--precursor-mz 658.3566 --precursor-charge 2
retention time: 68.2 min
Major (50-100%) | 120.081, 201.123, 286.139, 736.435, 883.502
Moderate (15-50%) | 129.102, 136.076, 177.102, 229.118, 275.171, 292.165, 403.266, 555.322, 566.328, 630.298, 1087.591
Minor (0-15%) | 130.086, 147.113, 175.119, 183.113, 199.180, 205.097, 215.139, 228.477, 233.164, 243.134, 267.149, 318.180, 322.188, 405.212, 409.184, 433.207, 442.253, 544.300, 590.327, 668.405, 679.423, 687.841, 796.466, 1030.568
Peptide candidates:
1) DLGFFGIYKGAK: 0.99
Theoretical neutral mass: 1314.6972 Da
Mass error: +1.1 ppm
Bond coverage: 8 of 11
Taxon: Homo sapiens
Measured neutral mass: 1314.699 Da
Order taken from the database: D1-L2, G6-I7, G10-A11
Matched peaks:
| m/z | ion |
|---|---|
| 147.113 | y1 +K |
| 275.171 | y3 +GA |
| 403.266 | y4 +K |
| 566.328 | y5 +Y |
| 736.435 | y7 +GI |
| 883.502 | y8 +F |
| 442.253 | y8++ |
| 1030.568 | y9 +F |
| 1087.591 | y10 +G |
| 544.300 | y10++ |
| 229.118 | b2 +DL |
| 286.139 | b3 +G |
| 433.207 | b4 +F |
| 129.102 | y1-H2O |
| 130.086 | y1-NH3 |
| 201.123 | a2 |
| 405.212 | a4 |
| 177.102 | internal GF-CO |
| 205.097 | internal GF |
| 292.165 | internal YK |
| 318.180 | internal LGF |
| 409.184 | internal GFFG |
| 120.081 | imm. F |
| 136.076 | imm. Y |

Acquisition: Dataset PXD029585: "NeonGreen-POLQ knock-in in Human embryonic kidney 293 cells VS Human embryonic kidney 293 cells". The sample was prepared from Homo sapiens. Sample details: strain: HEK-293T; material: nuclear extract; extract: mNeonGreen-Trap immunoprecipitation. Proteolysis: trypsin. Recorded with HCD fragmentation (instrument: Orbitrap Exploris 480).